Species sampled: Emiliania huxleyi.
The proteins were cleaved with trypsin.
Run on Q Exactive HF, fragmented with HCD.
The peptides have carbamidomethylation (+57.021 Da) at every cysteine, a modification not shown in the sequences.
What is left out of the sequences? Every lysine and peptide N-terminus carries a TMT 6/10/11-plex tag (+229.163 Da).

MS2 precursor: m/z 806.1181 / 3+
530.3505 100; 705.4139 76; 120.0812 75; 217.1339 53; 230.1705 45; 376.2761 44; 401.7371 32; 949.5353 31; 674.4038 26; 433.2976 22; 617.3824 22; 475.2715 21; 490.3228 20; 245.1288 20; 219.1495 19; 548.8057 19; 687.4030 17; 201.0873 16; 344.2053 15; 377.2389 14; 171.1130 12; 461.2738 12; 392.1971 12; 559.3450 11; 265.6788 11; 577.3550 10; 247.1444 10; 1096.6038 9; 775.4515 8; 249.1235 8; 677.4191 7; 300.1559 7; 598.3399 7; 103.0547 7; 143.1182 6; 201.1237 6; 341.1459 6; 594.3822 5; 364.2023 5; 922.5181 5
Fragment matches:
120.0812: imm(F)
143.1182: internal VA-CO
171.1130: internal VA
201.0873: internal AE
201.1237: internal LS
217.1339: internal PF-CO
219.1495: internal FV-CO
230.1705: whole tag
245.1288: internal PF
247.1444: internal FV
249.1235: internal FT
265.6788: y3++
300.1559: internal VAE
376.2761: y1+
377.2389: b1+
392.1971: internal PFF
433.2976: y2+
490.3228: b2+
530.3505: y3+
559.3450: b3-H2O+
577.3550: b3+
617.3824: y4+
674.4038: y5+
677.4191: a4+
687.4030: b4-H2O+
705.4139: b4+
775.4515: y6+
922.5181: y7+
949.5353: b6+
1096.6038: b7+
Top hit: FLSQPFFVAEVFTGSPGK (0.99)
Modifications: only the fixed ones | Chemical formula: C111[13C]8H176N22[15N]2O29 | Calculated monoisotopic mass: 2415.3244 Da | Matched intensity: 85% | Bonds covered: 13 of 17 | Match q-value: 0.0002 | Organism: Emiliania huxleyi